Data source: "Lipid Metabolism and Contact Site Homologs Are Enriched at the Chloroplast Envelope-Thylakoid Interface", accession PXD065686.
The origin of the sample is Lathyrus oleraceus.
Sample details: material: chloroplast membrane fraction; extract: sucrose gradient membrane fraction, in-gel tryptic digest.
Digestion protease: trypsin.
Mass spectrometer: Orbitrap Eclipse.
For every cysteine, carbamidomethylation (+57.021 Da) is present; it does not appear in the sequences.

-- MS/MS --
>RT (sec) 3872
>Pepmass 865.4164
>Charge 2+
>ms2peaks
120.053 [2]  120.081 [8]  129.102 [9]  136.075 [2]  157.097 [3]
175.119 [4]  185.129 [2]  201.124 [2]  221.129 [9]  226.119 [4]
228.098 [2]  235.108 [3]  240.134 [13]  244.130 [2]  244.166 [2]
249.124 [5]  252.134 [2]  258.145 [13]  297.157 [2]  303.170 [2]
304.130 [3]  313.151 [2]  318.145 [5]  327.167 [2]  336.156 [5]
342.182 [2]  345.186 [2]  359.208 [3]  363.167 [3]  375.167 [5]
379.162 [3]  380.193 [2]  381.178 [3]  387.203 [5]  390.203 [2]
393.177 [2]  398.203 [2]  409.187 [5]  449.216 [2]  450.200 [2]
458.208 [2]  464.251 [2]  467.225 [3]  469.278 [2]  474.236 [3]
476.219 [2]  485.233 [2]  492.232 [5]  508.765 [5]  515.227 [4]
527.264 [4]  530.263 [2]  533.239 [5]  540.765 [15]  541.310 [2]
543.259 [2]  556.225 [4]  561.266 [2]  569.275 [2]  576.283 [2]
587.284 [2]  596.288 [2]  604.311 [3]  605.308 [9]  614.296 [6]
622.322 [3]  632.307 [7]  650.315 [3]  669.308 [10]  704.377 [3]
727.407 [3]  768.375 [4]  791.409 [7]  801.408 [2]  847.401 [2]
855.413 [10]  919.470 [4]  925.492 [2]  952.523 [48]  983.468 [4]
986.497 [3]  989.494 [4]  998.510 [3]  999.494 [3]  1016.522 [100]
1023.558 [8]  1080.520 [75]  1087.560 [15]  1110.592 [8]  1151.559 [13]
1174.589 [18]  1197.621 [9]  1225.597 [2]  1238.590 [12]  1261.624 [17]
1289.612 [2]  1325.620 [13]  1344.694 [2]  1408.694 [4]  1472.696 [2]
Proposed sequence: GVTFSSAPQSVLM[+15.9949]SM[+15.9949]R (prob. 99%)
Modified residues: oxidation on M13 and oxidation on M15
Elemental formula: C72H120N20O25S2
Bond coverage: 14 of 15
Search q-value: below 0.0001
Protein match: Inactive ATP-dependent zinc metalloprotease FTSHI 3 (KIW84_011624, A0A9D5BFE7)
Species: Pisum sativum
Order not fixed by the main ion series: G1-V2
Fragment assignments: 1016.522 y9-64, 1080.520 y9, 1174.589 y11-64, 1261.624 y12-64, 1087.560 y10-64, 540.765 y9(2+), 240.134 b3-18, 258.145 b3, 1325.620 y12, 1151.559 y10, 1238.590 y11, 669.308 y5, 855.413 y7, 129.102 a2, 221.129 internal TF-28, 605.308 y5-64, 120.081 Imm-F, 632.307 b7-18, 791.409 y7-64, 492.232 y8(2+), 409.187 y3, 508.765 y9-64(2+), 249.124 internal TF, 387.203 b4-18, 336.156 internal TFS, 318.145 internal TFS-18, 175.119 y1, 983.468 y8, 226.119 internal PQ, 919.470 y8-64, 1408.694 b14, 768.375 y6, 556.225 y4, 704.377 y6-64, 157.097 b2, 650.315 b7, 235.108 internal FS, 622.322 a7, 474.236 b5-18, 345.186 y3-64, 313.151 internal PQS, 561.266 b6-18, 576.283 y10(2+), 297.157 internal APQ, 1472.696 y13, 393.177 internal FSSA, 201.124 internal VT